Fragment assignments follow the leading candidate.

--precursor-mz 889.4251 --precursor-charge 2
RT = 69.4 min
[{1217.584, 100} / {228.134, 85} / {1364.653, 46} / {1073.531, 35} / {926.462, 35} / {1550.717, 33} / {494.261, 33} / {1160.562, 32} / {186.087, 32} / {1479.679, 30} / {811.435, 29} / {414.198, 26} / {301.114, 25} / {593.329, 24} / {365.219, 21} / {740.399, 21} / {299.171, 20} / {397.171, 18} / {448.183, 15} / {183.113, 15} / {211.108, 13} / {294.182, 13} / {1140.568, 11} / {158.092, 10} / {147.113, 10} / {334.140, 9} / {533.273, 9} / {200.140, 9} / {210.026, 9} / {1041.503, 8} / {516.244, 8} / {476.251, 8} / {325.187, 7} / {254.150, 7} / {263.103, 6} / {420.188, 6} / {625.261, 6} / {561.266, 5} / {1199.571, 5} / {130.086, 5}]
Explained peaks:
130.086	y1-NH3
147.113	y1
158.092	internal NA-CO
186.087	internal NA
200.140	a2
211.108	b2-NH3
228.134	b2
263.103	internal DF
294.182	y2
299.171	b3
301.114	internal NAD
334.140	internal ADF
365.219	y3
397.171	b4-NH3
414.198	b4
448.183	internal NADF
476.251	y4-H2O
494.261	y4
533.273	a5
561.266	b5
593.329	y5
740.399	y6
811.435	y7
926.462	y8
1073.531	y9
1160.562	y10
1199.571	y11-H2O
1217.584	y11
1364.653	y12
1479.679	y13
1550.717	y14
Candidates, best first:
1. INADFGSFDAFVEAFK: high
PTMs: none
Chemical formula: C84H116N18O25
Theoretical neutral mass: 1776.8359 Da
Mass error: -0.1 ppm
Intensity explained: 91%
Cleavages seen: 14 of 15
Protein: Superoxide dismutase [Fe] (sodB, P77968)
Species: Synechocystis sp.
Neutral mass: 1776.836 Da
Stretches of unproven order: I1-N2

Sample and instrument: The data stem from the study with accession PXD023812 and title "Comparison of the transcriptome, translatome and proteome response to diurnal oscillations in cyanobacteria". The sample comes from Synechocystis sp. PCC 6803 substr. GT-I. The sample: strain: PCC 6803 substrain GT-I; material: cells; medium: BG-11; setting: turbidostat photobioreactor, artificial day-night light regime, 7% CO2. Digestion enzyme: trypsin. Note that the data were acquired on Q Exactive HF with HCD fragmentation.